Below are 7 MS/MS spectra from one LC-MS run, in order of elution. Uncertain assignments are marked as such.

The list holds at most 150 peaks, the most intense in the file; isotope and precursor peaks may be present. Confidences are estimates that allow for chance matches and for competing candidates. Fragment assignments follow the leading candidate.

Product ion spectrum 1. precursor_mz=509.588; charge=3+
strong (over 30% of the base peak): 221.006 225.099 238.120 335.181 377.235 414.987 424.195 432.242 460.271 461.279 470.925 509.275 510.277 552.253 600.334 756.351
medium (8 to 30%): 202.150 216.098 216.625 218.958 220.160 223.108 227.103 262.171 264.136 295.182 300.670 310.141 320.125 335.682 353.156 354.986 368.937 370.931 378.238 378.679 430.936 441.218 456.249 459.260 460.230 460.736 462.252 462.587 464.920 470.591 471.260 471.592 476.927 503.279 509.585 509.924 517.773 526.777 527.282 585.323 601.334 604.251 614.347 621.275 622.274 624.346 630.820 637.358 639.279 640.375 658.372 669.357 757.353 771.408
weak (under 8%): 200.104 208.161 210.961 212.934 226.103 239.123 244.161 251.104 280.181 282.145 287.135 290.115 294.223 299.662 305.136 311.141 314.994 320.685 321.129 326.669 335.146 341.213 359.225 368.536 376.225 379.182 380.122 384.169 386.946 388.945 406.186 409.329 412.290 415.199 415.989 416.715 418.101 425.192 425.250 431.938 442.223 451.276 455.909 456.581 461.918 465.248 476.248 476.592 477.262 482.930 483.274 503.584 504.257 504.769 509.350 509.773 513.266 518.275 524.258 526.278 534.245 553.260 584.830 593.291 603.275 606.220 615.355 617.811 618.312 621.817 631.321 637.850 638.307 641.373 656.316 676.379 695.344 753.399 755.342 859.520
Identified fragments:
280.181,y2 +EK(+4)
377.235,y3 +P
756.351,y6 +PTT(ph)
378.679,y6++
695.344,y12++
225.099,b2 +HS
353.156,b3 +Q
424.195,b4 +A
552.253,b5 +Q
639.279,b6 +S
771.408,b7 +K(+4)
262.171,y2-H2O
359.225,y3-H2O
460.271,y4-H3PO4
658.372,y6-H3PO4
335.146,b3-H2O
406.186,b4-H2O
534.245,b5-H2O
621.275,b6-H2O
753.399,b7-H2O
476.248,b9-H2O++
526.777,b10-H3PO4++
524.258,a5
476.927,parent-H3PO4+++
503.584,parent-H2O+++
509.585,parent+++
287.135,internal-SQA
380.122,internal-PTT(ph)
606.220,internal-PTT(ph)PE
226.103,b2 isotope
378.238,y3 isotope
379.182,y6++ isotope
477.262,parent-H3PO4+++ isotope
527.282,b10-H3PO4++ isotope
553.260,b5 isotope
622.274,b6-H2O isotope
757.353,y6 isotope
Candidates:
#1 HSQAQSK(+4)PTT(ph)PEK(+4): fairly high, 85%
#2 HSQAQSK(+4)PT(ph)TPEK(+4): very low, 10%

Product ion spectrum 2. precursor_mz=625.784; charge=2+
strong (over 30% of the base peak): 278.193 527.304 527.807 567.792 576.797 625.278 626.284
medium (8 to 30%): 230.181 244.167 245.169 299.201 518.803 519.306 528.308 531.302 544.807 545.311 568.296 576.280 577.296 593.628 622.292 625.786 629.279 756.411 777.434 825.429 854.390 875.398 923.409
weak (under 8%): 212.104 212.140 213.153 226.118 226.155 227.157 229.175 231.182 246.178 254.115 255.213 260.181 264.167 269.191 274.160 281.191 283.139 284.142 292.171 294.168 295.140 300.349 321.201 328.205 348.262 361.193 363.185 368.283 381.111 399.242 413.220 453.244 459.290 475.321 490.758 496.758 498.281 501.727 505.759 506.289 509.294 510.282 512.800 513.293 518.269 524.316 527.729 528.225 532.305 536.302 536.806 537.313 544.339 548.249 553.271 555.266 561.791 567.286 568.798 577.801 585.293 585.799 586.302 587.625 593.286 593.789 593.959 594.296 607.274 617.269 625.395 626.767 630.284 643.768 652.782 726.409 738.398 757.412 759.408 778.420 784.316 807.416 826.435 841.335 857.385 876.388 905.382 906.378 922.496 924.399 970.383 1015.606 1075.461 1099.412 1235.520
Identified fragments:
278.193,y2 +PR(+6)
629.279,y5 +PSS(ph)
854.390,y7 +PQ
230.181,b2 +K(+4)P
622.292,b5 +S(ph)PQ
260.181,y2-H2O
531.302,y5-H3PO4
756.411,y7-H3PO4
923.409,y8-H3PO4
213.153,b2-NH3
299.201,b3-H3PO4
524.316,b5-H3PO4
875.398,b8-H3PO4
594.296,a5
576.797,parent-H3PO4++
617.269,parent-NH3++
625.786,parent++
231.182,b2 isotope
532.305,y5-H3PO4 isotope
577.296,parent-H3PO4++ isotope
577.801,parent-H3PO4++ 2nd isotope
630.284,y5 isotope
757.412,y7-H3PO4 isotope
Candidates:
#1 K(+4)PS(ph)PQPSS(ph)PR(+6): low, 50%
#2 anything else: low, 50%

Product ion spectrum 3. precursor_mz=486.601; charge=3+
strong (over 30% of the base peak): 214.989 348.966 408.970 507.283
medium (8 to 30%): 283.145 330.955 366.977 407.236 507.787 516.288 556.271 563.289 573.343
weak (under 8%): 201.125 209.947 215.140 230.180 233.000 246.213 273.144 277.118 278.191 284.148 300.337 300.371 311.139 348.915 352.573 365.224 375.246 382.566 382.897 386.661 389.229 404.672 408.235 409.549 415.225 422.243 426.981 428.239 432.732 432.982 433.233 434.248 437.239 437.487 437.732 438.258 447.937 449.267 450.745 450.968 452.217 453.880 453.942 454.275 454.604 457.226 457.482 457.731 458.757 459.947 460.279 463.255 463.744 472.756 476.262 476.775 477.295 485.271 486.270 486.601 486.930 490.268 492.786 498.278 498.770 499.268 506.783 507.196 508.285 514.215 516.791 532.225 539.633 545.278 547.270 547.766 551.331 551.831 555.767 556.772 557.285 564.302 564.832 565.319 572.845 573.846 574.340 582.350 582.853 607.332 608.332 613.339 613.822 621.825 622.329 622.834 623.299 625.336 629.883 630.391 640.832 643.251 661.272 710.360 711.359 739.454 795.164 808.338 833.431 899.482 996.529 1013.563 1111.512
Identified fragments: none
Candidates: unidentified

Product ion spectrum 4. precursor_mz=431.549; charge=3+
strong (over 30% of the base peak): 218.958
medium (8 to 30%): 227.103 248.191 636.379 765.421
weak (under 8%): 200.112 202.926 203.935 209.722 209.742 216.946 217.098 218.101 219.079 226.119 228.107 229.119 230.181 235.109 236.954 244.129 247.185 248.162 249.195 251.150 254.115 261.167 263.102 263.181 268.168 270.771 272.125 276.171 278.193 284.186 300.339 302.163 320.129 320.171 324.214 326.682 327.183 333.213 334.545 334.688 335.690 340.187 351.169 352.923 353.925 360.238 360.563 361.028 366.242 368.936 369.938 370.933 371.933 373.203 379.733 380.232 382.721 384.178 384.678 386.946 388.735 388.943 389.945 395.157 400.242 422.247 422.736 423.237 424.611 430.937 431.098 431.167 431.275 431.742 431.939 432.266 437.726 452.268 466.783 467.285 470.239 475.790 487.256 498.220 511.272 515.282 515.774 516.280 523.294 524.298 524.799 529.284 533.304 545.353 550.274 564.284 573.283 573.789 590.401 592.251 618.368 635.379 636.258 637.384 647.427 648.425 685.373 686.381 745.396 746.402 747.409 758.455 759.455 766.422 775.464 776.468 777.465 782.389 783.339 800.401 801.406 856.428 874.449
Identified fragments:
248.191,y2 +PK(+4)
745.396,y6
373.203,y6++
874.449,y7 +E
437.726,y7++
487.256,y8++ +V
515.774,y9++ +G
573.283,y10++ +D
263.102,b2 +FD
320.129,b3 +G
230.181,y2-H2O
590.401,y5-H3PO4
335.690,y5-H2O++
647.427,y6-H3PO4
324.214,y6-H3PO4++
776.468,y7-H3PO4
856.428,y7-H2O
388.735,y7-H3PO4++
466.783,y9-H3PO4++
564.284,y10-H2O++
235.109,a2
249.195,y2 isotope
467.285,y9-H3PO4++ isotope
516.280,y9++ isotope
573.789,y10++ isotope
648.425,y6-H3PO4 isotope
746.402,y6 isotope
777.465,y7-H3PO4 isotope
Candidates:
#1 FDGVEGPR(+6)T(ph)PK(+4): high, 99%

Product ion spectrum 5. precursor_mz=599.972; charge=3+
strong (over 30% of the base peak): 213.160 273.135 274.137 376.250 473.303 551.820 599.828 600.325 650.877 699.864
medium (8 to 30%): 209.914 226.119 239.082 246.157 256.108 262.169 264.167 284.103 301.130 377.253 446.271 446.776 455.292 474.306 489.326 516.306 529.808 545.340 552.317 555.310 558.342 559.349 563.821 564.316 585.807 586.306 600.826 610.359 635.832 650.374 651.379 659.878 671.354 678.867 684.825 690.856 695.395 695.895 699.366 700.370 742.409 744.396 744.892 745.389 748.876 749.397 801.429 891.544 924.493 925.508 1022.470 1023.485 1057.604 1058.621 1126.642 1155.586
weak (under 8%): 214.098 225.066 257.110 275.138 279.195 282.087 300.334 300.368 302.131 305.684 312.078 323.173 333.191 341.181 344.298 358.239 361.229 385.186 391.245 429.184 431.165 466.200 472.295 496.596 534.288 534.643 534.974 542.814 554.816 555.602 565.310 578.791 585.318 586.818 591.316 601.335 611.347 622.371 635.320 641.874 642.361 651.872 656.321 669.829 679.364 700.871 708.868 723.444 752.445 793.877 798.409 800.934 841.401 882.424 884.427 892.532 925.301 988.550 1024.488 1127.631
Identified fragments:
279.195,y2 +QK(+4)
376.250,y3 +P
473.303,y4 +P
610.359,y5 +H
305.684,y5++
723.444,y6 +L
891.544,y8 +PA
446.271,y8++
1155.586,y10 +PS(ph)
213.160,b2 +VL
262.169,y2-NH3
358.239,y3-H2O
455.292,y4-H2O
1057.604,y10-H3PO4
678.867,y12-H3PO4++
744.396,y13-H3PO4++
800.934,y14-H3PO4++
841.401,y14-NH3++
545.340,b5-H3PO4
323.173,internal-PPQ
377.253,internal-LMK(+4)
431.165,internal-MK(+4)S(ph)
446.776,y8++ isotope
474.306,y4 isotope
679.364,y12-H3PO4++ isotope
744.892,y13-H3PO4++ isotope
745.389,y13-H3PO4++ 2nd isotope
801.429,y14-H3PO4++ isotope
Candidates:
#1 VLMK(+4)S(ph)PS(ph)PALHPPQK(+4): high, 99%

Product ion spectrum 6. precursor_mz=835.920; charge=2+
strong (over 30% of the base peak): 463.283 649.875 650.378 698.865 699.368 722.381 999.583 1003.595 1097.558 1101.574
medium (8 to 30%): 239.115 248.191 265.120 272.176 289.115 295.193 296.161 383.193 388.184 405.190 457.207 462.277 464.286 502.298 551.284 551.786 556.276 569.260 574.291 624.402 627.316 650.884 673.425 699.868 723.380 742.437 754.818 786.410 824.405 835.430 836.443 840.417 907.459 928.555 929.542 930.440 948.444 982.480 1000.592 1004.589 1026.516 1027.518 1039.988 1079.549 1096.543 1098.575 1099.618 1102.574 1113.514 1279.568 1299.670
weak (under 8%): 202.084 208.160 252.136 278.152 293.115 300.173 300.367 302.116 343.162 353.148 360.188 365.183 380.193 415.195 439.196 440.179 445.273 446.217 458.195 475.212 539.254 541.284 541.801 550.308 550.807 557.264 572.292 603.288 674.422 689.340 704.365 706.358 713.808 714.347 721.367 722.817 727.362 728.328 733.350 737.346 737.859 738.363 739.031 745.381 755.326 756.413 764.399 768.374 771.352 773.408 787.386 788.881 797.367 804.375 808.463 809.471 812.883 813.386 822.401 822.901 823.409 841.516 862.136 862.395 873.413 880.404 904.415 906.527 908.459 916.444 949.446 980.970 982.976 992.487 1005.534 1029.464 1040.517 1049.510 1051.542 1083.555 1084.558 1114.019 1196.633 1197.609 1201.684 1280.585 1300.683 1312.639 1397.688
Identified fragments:
295.193,y3 +GSK(+4)
463.283,y5 +PA
673.425,y7 +PI
840.417,y8 +S(ph)
1026.516,y10 +SV
1097.558,y11 +A
1196.633,y12 +V
1397.688,y14 +SN
475.212,b5
574.291,b6 +V
445.273,y5-H2O
742.437,y8-H3PO4
822.401,y8-H2O
841.516,y9-H3PO4
928.555,y10-H3PO4
999.583,y11-H3PO4
1079.549,y11-H2O
343.162,b4-H2O
457.207,b5-H2O
458.195,b5-NH3
556.276,b6-H2O
557.264,b6-NH3
627.316,b7-H2O
714.347,b8-H2O
289.115,internal-SSN
388.184,internal-VSSN
464.286,y5 isotope
674.422,y7 isotope
823.409,y8-H2O isotope
1000.592,y11-H3PO4 isotope
1027.518,y10 isotope
Candidates:
#1 SVSSNVASVS(ph)PIPAGSK(+4): high, 99%

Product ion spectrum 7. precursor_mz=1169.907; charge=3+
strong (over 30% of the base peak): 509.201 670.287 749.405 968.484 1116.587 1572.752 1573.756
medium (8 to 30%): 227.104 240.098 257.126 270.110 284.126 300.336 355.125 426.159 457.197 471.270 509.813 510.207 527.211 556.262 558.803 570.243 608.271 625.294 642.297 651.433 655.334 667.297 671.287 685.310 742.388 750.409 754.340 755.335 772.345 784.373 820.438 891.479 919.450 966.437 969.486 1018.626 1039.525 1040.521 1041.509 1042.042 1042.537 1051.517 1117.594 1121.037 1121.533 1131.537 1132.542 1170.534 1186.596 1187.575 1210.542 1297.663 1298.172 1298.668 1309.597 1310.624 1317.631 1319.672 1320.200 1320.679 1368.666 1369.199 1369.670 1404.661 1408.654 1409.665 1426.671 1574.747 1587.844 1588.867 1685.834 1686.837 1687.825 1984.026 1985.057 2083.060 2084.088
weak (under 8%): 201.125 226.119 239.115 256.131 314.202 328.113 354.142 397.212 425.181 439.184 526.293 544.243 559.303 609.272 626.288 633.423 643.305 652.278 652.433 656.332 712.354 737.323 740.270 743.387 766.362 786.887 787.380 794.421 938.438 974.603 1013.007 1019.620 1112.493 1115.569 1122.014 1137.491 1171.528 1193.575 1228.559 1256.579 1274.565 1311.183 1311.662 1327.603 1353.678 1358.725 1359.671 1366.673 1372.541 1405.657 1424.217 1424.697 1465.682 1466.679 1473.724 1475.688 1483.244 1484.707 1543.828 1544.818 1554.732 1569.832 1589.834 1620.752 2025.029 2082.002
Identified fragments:
749.405,y6
820.438,y7 +A
891.479,y8 +A
1116.587,y10 +PQ
558.803,y10++
1358.725,y12 +LE
1473.724,y13 +D
1685.834,y15 +PD
2025.029,y18 +PEL
1013.007,y18++
2082.002,y19 +G
1041.509,y19++
1368.666,y25++
257.126,b2 +QQ
544.243,b5 +DAT
772.345,b7 +VE
1327.603,b12
1426.671,b13 +V
651.433,y6-H3PO4
1018.626,y10-H3PO4
509.813,y10-H3PO4++
1587.844,y15-H3PO4
794.421,y15-H3PO4++
1984.026,y19-H3PO4
1042.042,y20-H3PO4++
1311.662,y24-NH3++
1319.672,y25-H3PO4++
1359.671,y25-H2O++
1424.217,y26-H2O++
1424.697,y26-NH3++
239.115,b2-H2O
240.098,b2-NH3
354.142,b3-H2O
355.125,b3-NH3
425.181,b4-H2O
426.159,b4-NH3
527.211,b5-NH3
625.294,b6-H2O
626.288,b6-NH3
754.340,b7-H2O
1210.542,b11-H2O
1309.597,b12-H2O
1408.654,b13-H2O
1465.682,b14-H2O
284.126,internal-GPE
328.113,internal-PDD
556.262,internal-PETEV
570.243,internal-PDDLE
667.297,internal-PELPDD
559.303,y10++ isotope
652.433,y6-H3PO4 isotope
750.409,y6 isotope
1042.537,y20-H3PO4++ isotope
1117.594,y10 isotope
1409.665,b13-H2O isotope
1466.679,b14-H2O isotope
1686.837,y15 isotope
Candidates:
#1 QQDATVEPETEVVGPELPDDLEPQAAPTS(ph)TK(+4)K(+4): low, 40%
#2 QQDATVEPETEVVGPELPDDLEPQAAPTST(ph)K(+4)K(+4): very low, 35%
#3 QQDATVEPETEVVGPELPDDLEPQAAPT(ph)STK(+4)K(+4): very low, 15%

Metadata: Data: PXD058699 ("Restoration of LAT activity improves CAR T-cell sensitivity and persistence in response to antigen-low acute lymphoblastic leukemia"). The biological source of the sample is Homo sapiens. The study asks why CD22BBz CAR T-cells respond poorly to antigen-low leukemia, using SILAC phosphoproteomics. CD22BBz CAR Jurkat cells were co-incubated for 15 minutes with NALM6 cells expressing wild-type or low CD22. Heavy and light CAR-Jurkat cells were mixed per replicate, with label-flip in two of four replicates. Conditions of this sample: strain: Jurkat (CD22BBz CAR clone) co-incubated with NALM6; material: cells; time: 15 min co-incubation; extract: phosphopeptides (TiO2 and Fe-NTA enrichment); fraction: high pH fraction 11. Digestion protease: trypsin. Fragmentation: HCD; instrument: Q Exactive HF-X.